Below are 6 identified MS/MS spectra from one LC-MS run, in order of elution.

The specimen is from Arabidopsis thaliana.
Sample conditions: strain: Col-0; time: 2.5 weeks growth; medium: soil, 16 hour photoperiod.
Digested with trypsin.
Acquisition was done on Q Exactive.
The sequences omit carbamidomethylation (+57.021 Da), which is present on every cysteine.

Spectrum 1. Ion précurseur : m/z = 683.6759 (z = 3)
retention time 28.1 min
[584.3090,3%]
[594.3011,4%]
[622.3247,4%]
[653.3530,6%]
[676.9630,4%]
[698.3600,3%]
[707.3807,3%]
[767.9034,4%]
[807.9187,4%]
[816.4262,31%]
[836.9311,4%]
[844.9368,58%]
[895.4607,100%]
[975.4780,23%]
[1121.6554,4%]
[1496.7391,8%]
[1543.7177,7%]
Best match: VCTGPTQTRPLSEEQAFK (prob. 90%)
Bonds covered: 7 of 17
Peak annotations:
895.4607,y16++
844.9368,y15++
816.4262,y14++
975.4780,y17++
653.3530,y11++
767.9034,y13++
807.9187,y14-NH3++
622.3247,y5

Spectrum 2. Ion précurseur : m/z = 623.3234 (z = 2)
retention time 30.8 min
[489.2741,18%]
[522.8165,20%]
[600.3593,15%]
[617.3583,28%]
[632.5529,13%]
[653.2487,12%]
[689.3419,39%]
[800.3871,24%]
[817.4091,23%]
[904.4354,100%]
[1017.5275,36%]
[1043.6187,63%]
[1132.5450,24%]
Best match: LDLSQAENVEK (prob. 99%)
Bonds covered: 6 of 10
Peak annotations:
904.4354,y8
689.3419,y6
1017.5275,y9
1132.5450,y10
800.3871,y7-NH3
817.4091,y7
489.2741,y4

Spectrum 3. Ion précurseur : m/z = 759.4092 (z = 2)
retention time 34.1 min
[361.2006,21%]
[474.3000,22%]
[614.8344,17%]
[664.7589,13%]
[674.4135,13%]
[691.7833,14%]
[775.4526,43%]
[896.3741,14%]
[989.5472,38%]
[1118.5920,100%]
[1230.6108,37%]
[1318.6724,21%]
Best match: SLAQEDVTTVIVDK (prob. 90%)
Bonds covered: 5 of 13
Peak annotations:
1118.5920,y10
775.4526,y7
989.5472,y9
474.3000,y4
614.8344,y11-H2O++
674.4135,y6

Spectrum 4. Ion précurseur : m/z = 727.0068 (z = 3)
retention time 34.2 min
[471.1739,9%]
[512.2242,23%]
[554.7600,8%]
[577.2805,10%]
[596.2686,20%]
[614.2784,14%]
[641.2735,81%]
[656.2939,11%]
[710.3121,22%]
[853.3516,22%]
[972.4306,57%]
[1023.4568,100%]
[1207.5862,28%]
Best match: M[Oxidation]HGEAVPDLGLAPGTQETNPE (prob. 90%)
Bonds covered: 5 of 20
Peak annotations:
1023.4568,b10
641.2735,b6
972.4306,y9
1207.5862,b12
512.2242,b10++
853.3516,b8
614.2784,int PGTQET
471.1739,b4

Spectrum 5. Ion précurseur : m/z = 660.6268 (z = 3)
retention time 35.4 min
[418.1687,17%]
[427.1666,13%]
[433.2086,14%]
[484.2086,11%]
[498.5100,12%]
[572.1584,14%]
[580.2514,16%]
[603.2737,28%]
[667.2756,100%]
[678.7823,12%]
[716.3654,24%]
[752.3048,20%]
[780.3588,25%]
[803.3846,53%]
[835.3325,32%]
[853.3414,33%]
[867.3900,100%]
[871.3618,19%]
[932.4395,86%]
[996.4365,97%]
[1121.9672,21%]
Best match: TM[Oxidation]EFSGTTIESLSM[Oxidation]EER (prob. 90%)
Bonds covered: 7 of 16
Peak annotations:
667.2756,y5
867.3900,y7
996.4365,y8
932.4395,y8-CH4SO
853.3414,b8-H2O
603.2737,y5-CH4SO
780.3588,y6
716.3654,y6-CH4SO
752.3048,b7-H2O
871.3618,b8
580.2514,y4
433.2086,y3

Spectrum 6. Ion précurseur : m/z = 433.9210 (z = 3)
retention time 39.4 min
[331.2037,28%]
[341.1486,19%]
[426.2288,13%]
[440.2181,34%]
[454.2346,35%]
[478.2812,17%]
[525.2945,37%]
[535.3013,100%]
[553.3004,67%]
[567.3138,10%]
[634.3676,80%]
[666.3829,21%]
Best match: VPENIIVGFVGR (prob. 99%)
Bonds covered: 6 of 11
Peak annotations:
535.3013,y5
634.3676,y6
553.3004,b5
454.2346,int PENI
440.2181,b4
331.2037,y3
666.3829,b6
341.1486,int PEN
478.2812,y4
567.3138,int PENII